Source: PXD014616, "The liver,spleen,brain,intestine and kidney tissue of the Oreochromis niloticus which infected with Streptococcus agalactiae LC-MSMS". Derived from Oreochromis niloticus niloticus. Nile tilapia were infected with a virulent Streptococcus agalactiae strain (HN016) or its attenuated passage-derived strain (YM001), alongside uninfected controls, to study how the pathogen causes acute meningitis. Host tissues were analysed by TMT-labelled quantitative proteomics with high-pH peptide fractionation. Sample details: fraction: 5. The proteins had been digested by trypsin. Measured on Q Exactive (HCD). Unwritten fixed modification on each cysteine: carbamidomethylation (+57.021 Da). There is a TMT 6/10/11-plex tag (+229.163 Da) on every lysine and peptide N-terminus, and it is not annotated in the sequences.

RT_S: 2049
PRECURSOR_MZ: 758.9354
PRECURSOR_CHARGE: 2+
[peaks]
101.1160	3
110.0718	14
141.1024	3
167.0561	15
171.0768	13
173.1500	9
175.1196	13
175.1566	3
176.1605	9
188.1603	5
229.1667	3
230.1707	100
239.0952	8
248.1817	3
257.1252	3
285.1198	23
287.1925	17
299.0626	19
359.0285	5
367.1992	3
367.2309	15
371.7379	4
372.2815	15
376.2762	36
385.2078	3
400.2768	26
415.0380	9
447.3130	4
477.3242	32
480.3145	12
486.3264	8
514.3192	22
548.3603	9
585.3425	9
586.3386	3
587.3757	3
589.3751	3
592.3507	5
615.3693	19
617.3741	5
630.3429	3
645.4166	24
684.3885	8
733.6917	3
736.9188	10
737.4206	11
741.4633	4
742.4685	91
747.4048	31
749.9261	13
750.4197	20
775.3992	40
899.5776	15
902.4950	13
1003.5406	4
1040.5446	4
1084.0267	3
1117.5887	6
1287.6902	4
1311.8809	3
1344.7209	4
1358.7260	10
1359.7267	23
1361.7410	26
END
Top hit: GLNTCPPATK (0.99)
PTMs: only the fixed ones; Theoretical neutral mass: 1515.8485 Da; Intensity explained: 61%; Backbone bonds with an ion: 9 of 9; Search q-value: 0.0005; Protein match: Methionine--tRNA ligase, cytoplasmic (MARS1, A0A669BC95); Position in protein: 266-275
Annotated peaks: cleaved tag 230.1707; b_1 287.1925; internal PPAT 367.1992; y_5++ 371.7379; a_2 372.2815; y_1 376.2762; b_2 400.2768; y_2 477.3242; a_3 486.3264; b_3 514.3192; y_3 548.3603; a_4 587.3757; b_4 615.3693; y_4 645.4166; y_5 742.4685; a_5 747.4048; prec-H2O++ 749.9261; prec-NH3++ 750.4197; b_5 775.3992; y_6 902.4950; y_7 1003.5406; b_8 1040.5446; y_8 1117.5887